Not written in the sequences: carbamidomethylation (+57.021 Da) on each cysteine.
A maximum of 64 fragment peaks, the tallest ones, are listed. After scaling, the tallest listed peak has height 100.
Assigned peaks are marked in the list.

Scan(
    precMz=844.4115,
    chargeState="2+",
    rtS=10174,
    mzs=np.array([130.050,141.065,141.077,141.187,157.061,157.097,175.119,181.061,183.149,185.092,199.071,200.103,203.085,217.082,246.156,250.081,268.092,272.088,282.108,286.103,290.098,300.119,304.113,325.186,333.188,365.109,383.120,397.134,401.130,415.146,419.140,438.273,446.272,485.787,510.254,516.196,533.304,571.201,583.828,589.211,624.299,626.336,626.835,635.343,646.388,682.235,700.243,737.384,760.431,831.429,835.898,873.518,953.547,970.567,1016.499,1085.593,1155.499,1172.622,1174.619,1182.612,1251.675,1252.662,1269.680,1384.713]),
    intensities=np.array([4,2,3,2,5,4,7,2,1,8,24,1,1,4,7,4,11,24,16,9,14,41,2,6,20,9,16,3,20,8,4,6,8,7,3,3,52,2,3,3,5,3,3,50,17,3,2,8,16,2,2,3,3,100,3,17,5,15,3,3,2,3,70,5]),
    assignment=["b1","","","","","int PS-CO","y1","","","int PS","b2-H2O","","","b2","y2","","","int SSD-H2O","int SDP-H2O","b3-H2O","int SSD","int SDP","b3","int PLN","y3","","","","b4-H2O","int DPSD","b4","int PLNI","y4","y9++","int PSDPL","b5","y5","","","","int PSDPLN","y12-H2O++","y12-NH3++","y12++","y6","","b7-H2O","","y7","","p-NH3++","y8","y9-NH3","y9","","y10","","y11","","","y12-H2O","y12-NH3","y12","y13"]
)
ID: [Acetyl]-SSSDPSDPLNISLSAR, high
Modified residues: acetylation on the N-terminus
Monoisotopic mass: 1686.8061 Da
Matched intensity: 86%
Backbone bonds with an ion: 15 of 15
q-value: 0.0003
Stretches of unproven order: none

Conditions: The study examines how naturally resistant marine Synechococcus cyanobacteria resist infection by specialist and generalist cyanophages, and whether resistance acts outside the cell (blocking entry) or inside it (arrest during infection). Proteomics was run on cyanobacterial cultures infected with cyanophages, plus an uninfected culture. Proteins extracted in 2% SDC with sonication, reduced, alkylated and digested twice with trypsin, desalted on C18 tips; label-free reverse-phase nanoLC (180 min gradient) on a Q Exactive Plus, positive mode, top-10 HCD. The sample: organism: Synechococcus; treatment: cyanophage infection. Proteolytic enzyme: trypsin. Fragmentation by HCD.